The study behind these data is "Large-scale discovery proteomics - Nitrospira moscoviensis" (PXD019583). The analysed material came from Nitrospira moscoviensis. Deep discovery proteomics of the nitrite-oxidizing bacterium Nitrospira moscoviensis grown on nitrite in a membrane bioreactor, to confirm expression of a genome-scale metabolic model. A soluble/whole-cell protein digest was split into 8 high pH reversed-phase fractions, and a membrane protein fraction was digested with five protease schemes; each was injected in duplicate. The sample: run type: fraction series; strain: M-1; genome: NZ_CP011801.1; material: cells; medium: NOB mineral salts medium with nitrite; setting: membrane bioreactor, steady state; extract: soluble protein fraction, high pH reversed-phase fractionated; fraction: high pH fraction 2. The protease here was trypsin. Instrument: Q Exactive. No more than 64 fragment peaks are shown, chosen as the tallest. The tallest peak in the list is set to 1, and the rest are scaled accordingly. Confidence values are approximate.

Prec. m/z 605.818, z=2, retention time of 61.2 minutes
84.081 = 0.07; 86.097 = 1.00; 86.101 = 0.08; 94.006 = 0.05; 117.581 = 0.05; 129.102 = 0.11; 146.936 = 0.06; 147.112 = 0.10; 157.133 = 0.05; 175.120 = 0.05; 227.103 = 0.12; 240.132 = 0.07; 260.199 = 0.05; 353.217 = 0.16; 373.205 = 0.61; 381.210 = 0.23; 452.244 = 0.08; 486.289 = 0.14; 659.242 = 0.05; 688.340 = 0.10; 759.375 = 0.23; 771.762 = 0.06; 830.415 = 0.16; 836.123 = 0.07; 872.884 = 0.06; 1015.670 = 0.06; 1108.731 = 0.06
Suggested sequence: [-17.0265]-QGVLAASDLPEK
Chance of being right: 99%
Other candidates: nothing close
Elemental formula: C53H87N13O19
Share of listed intensity explained: 78%
Source protein: Acetoacetate metabolism regulatory protein AtoC (atoC, A0A0K2GCK2)
Residues: 377-388
Taxon: Nitrospira moscoviensis
Observed mass: 1209.621 Da
Residues the ladder does not order: Q1-L4, S7-D8, P10-E11
Fragment assignments: immonium K-NH3 at 84.081, immonium L/I at 86.097, y_1-H2O at 129.102, y_1 at 147.112, a_3 at 240.132, a_4 at 353.217, y_3 at 373.205, b_4 at 381.210, b_5 at 452.244, y_4 at 486.289, y_6 at 688.340, y_7 at 759.375, y_8 at 830.415